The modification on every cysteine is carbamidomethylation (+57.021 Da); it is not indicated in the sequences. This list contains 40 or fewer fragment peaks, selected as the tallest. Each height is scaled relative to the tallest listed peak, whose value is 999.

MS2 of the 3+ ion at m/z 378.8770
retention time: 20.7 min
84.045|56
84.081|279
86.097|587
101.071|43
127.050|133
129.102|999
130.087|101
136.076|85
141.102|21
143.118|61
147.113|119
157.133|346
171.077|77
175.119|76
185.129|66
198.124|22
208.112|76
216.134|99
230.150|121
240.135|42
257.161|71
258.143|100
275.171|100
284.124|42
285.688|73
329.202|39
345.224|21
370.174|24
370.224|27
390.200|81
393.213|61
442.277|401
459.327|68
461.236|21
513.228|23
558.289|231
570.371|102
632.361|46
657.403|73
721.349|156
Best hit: ALTKYPADQK - secure, 99%
Theoretical neutral mass: 1133.6081 Da; Backbone bonds with an ion: 7 of 9; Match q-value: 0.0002; Residues the ladder does not order: A1-L2, T3-K4
Ion assignments: {"129.102": "y1-H2O", "86.097": "imm(L/I)", "157.133": "a2", "84.081": "imm(K-NH3)", "558.289": "y5", "721.349": "y6", "147.113": "y1", "130.087": "y1-NH3", "258.143": "y2-NH3", "275.171": "y2", "136.076": "imm(Y)", "390.200": "y3", "257.161": "y2-H2O", "185.129": "b2", "393.213": "internal TKY", "84.045": "imm(Q-NH3)", "101.071": "imm(Q)", "284.124": "internal PAD", "461.236": "y4"}

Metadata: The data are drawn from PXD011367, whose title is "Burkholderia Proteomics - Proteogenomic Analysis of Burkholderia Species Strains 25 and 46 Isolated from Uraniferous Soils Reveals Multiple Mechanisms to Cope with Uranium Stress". The sample analysed here came from Burkholderia sp. H5.7(2011). Sample details: strain: SRS-46; genome: SAMN08567954; material: cells; treatment: untreated (no uranium); dose: 0 µM uranium; time: 1 day; medium: 4 M medium with 0.04% yeast extract. Proteins were cut into peptides with trypsin. What were the spectra measured on? Q Exactive.